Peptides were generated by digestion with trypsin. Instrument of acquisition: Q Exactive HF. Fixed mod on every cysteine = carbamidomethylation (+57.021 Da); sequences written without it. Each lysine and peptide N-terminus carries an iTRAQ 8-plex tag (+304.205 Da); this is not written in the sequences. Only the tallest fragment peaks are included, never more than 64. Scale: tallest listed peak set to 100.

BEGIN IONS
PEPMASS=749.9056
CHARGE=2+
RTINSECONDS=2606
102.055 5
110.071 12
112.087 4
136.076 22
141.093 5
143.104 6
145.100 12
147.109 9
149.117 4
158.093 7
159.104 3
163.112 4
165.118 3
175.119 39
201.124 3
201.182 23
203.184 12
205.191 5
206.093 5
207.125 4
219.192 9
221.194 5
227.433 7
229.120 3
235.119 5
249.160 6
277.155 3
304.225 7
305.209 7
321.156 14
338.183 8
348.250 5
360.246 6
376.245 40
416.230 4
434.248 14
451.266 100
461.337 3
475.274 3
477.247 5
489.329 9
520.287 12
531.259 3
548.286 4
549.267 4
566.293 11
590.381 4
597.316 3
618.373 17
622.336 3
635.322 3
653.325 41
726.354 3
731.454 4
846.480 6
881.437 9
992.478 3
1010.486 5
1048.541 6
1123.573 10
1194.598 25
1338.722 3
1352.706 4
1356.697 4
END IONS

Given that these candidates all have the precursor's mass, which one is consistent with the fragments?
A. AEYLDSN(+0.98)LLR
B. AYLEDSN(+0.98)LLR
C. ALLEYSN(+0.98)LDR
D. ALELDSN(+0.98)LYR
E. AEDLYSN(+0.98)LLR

Answer: D
The counts of b and y ions that match are 4 for A, 3 for B, 6 for C, 14 for D and 3 for E.

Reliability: very high, 99%
Fragment matches:
102.055 → imm. E
112.087 → imm. R-NH3
136.076 → imm. Y
158.093 → y1-NH3
175.119 → y1
201.124 → int. LD-CO
229.120 → int. LD
249.160 → int. LY-CO
277.155 → int. LY
321.156 → y2-NH3
338.183 → y2
348.250 → a1
376.245 → b1
434.248 → y3-NH3
451.266 → y3
461.337 → a2
489.329 → b2
548.286 → y4-H2O
549.267 → y4-NH3
566.293 → y4
590.381 → a3
618.373 → b3
635.322 → y5-H2O
653.325 → y5
731.454 → b4
846.480 → b5
881.437 → y7
992.478 → y8-H2O
1010.486 → y8
1048.541 → b7
1123.573 → y9